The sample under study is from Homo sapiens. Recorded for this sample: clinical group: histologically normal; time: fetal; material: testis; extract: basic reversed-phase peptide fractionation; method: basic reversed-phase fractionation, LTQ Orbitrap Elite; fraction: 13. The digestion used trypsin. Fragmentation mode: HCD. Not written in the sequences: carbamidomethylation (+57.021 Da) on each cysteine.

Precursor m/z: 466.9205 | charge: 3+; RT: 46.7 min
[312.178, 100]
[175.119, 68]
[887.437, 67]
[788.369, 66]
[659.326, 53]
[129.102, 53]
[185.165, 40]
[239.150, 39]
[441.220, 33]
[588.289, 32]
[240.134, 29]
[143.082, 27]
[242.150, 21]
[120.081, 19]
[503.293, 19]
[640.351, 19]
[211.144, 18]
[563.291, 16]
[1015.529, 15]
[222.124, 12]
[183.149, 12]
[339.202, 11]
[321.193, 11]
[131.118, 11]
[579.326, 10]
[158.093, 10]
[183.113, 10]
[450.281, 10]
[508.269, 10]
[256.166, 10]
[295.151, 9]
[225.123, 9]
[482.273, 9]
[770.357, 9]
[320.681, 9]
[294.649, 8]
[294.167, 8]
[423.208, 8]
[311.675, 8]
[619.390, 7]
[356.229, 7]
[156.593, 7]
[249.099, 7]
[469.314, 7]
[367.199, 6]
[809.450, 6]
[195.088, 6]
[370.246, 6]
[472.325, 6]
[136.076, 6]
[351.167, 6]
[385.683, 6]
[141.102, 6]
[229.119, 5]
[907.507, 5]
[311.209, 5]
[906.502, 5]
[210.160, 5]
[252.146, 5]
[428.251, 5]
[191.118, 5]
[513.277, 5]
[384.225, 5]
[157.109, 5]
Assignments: {"312.178": "y2", "175.119": "y1", "887.437": "y7", "788.369": "y6", "659.326": "y5", "441.220": "y3", "588.289": "y4", "143.082": "b1", "242.150": "int. IQ", "120.081": "imm. F", "563.291": "y9-H2O 2+", "1015.529": "y8", "158.093": "y1-NH3", "508.269": "y8 2+", "256.166": "b2", "295.151": "y2-NH3", "770.357": "y6-H2O", "294.649": "y4 2+", "294.167": "y2-H2O", "423.208": "y3-H2O", "356.229": "a3", "156.593": "y2 2+", "469.314": "int. IQKV", "367.199": "b3-NH3", "370.246": "int. IQK", "385.683": "y6-H2O 2+", "229.119": "int. VE", "428.251": "int. KVEA", "384.225": "b3", "157.109": "y1-H2O"}
Best candidate: (carb)-VIQKVEAFEHR [confident, 99%]
Chemical formula: C62H99N19O18
Error: -1.3 ppm
Share of listed intensity explained: 60%
From protein: Exosome RNA helicase MTR4 (MTREX, P42285)
Protein positions: 793-803
Taxon: Homo sapiens
Observed mass: 1397.740 Da
Residues the ladder does not order: none